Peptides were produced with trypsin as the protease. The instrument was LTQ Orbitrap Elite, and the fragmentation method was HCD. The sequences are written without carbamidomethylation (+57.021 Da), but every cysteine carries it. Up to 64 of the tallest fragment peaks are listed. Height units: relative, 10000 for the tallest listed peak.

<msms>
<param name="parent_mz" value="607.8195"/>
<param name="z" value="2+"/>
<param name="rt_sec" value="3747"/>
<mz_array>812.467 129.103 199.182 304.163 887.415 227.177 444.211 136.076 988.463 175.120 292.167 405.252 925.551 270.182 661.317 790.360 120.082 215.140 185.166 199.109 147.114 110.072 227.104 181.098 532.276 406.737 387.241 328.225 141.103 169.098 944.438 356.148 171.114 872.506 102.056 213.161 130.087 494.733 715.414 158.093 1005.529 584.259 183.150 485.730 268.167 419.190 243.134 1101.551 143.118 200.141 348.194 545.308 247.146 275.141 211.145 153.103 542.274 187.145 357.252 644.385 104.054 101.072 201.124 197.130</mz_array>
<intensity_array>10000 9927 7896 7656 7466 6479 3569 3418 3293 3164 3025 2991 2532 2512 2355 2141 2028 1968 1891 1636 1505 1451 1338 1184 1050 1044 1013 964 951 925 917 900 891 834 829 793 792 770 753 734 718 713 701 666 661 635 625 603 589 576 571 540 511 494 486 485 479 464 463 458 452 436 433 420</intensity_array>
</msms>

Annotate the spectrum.
- y1 +R, 175.120
- y2 +E, 304.163
- y3 +D, 419.190
- y4 +I, 532.276
- y5 +E, 661.317
- y6 +E, 790.360
- y7 +P, 887.415
- y7^2, 444.211
- y8 +T, 988.463
- y8^2, 494.733
- y9 +L, 1101.551
- b2 +IL, 227.177
- b3 +T, 328.225
- y1-17, 158.093
- y8-18^2, 485.730
- y9-18^2, 542.274
- a2, 199.182
- internal TP-28, 171.114
- internal TP-18, 181.098
- internal LT-28, 187.145
- internal LT-18, 197.130
- internal TP, 199.109
- internal LT, 215.140
- internal PE, 227.104
- internal EI, 243.134
- internal PEE, 356.148
- internal PEEID, 584.259
- Imm-E, 102.056

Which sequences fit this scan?
ILTPEEIDER
Chance of being right: 0.99

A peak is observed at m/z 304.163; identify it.
m/z 304.163 is identified as y2, representing the last 2 residues (ER), charge 1+.

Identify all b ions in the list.
b2 and b3.